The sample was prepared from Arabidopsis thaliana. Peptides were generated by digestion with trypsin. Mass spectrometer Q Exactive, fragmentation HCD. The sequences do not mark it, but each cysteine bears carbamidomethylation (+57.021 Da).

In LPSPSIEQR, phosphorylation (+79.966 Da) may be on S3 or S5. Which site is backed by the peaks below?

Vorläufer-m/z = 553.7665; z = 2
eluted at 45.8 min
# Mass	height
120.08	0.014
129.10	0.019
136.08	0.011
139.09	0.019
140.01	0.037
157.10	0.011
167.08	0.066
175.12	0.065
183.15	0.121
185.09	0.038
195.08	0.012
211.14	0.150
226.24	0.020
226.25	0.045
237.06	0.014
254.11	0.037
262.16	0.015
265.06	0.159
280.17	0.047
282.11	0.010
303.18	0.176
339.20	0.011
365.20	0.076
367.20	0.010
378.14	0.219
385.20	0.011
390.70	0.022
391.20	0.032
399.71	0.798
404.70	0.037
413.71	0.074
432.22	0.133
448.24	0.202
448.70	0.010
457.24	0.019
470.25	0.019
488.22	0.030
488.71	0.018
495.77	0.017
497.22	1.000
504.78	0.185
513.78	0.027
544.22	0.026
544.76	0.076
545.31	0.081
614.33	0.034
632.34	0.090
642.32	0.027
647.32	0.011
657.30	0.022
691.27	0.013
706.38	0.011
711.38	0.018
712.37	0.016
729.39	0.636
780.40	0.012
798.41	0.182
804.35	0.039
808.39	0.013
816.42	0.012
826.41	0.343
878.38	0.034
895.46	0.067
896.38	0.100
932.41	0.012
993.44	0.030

The evidence from b3 at 378.14, y5 at 632.34 and y6 at 729.39 fits S3 and not S5. Site: S3. Peptide: LPS[Phospho]PSIEQR.

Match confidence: 99%
Peak identities:
  175.12 y1
  303.18 y2
  432.22 y3
  545.31 y4
  632.34 y5
  729.39 y6
  365.20 y6²⁺
  896.38 y7
  448.70 y7²⁺
  993.44 y8
  497.22 y8²⁺
  211.14 b2
  378.14 b3
  804.35 b7
  932.41 b8
  614.33 y5-H2O
  711.38 y6-H2O
  712.37 y6-NH3
  798.41 y7-H3PO4
  878.38 y7-H2O
  399.71 y7-H3PO4²⁺
  895.46 y8-H3PO4
  448.24 y8-H3PO4²⁺
  488.22 y8-H2O²⁺
  488.71 y8-NH3²⁺
  280.17 b3-H3PO4
  544.22 b5-H2O
  657.30 b6-H2O
  706.38 b7-H3PO4
  183.15 a2
  504.78 precursor-H3PO4²⁺
  544.76 precursor-H2O²⁺
  157.10 PS-CO internal
  167.08 PS-H2O internal
  185.09 PS internal
  237.06 PS[Phospho]-CO internal
  265.06 PS[Phospho] internal
  691.27 PS[Phospho]PSIE internal